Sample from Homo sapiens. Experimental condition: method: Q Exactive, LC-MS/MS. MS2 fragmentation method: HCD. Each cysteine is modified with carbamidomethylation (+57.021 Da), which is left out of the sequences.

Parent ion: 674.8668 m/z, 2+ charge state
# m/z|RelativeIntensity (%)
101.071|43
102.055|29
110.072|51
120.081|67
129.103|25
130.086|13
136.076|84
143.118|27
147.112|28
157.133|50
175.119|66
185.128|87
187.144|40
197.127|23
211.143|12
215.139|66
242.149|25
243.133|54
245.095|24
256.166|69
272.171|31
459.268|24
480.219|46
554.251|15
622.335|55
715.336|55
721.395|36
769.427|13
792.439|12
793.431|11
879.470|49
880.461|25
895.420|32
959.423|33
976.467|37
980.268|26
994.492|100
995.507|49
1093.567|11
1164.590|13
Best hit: LAAVDSAVYGVQR
Match probability: 99%
Modified residues: none; Elemental formula: C59H97N17O19; Theoretical neutral mass: 1347.7147 Da; Error: +3.2 ppm; Share of listed intensity explained: 47%; Cleavages seen: 9 of 12; Protein match: Complement C5 (C5, P01031); Position in protein: 602-614
Fragment matches: 101.071 -> imm Q; 136.076 -> imm Y; 157.133 -> a2+; 175.119 -> y1+; 185.128 -> b2+; 242.149 -> internal AAV; 256.166 -> b3+; 459.268 -> y4+; 622.335 -> y5+; 721.395 -> y6+; 792.439 -> y7+; 879.470 -> y8+; 994.492 -> y9+; 1093.567 -> y10+; 1164.590 -> y11+